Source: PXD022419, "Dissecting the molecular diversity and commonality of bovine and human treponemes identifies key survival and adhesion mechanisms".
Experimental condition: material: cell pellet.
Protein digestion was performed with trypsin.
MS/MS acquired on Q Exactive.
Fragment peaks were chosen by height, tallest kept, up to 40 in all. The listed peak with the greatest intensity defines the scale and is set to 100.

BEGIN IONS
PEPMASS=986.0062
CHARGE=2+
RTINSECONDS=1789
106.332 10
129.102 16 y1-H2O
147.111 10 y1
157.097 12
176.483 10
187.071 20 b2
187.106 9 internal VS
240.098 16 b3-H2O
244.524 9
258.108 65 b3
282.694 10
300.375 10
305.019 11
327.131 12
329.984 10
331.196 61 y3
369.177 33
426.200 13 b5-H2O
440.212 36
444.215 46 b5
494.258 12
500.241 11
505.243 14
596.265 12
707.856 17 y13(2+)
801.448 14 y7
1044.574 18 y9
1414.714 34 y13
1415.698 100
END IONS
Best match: EGAVSLPSADKDVEKNPSK
Est. probability: 90%
Mods: none
Elemental formula: C83H139N23O32
Calculated monoisotopic mass: 1969.9956 Da
Mass error: +1.1 ppm
Matched intensity: 52%
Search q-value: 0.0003
Precursor neutral mass: 1969.998 Da